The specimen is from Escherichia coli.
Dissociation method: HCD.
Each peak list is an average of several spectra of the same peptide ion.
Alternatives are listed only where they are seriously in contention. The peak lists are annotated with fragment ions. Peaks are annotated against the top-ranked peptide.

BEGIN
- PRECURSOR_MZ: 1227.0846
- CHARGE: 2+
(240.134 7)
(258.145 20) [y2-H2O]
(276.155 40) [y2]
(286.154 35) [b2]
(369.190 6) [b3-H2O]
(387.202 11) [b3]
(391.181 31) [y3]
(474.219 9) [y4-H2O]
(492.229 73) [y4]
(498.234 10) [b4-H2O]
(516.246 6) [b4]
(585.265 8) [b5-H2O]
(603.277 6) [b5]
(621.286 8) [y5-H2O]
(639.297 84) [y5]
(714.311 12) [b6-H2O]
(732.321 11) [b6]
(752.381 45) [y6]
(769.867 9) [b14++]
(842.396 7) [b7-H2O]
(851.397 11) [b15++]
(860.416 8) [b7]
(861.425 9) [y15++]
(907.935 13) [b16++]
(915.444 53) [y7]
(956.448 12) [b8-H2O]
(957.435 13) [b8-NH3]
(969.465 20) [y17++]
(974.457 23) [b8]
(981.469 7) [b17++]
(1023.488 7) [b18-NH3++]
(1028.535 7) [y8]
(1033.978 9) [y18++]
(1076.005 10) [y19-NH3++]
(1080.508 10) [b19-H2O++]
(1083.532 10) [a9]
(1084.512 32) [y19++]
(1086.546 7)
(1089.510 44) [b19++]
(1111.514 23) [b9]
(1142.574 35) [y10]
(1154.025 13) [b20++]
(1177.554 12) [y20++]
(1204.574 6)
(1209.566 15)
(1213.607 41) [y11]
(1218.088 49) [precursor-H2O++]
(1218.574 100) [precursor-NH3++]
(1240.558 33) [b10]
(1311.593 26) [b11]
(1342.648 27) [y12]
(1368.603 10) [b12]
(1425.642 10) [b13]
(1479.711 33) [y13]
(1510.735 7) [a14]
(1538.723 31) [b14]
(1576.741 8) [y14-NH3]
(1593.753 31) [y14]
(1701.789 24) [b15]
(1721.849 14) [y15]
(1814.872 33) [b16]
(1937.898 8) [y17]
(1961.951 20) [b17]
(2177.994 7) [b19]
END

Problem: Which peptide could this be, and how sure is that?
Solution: VWTESEKNHEAGGIYLFTDEK, 99%

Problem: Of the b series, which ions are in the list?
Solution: b2, b3, b4, b5, b6, b7, b8, b9, b10, b11, b12, b13, b14, b15, b16, b17, b19 and b20.

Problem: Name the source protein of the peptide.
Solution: Putative monooxygenase YdhR (ydhR, P0ACX3), residues 40 to 60.

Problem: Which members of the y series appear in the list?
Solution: y2, y3, y4, y5, y6, y7, y8, y10, y11, y12, y13, y14, y15, y17, y18, y19 and y20.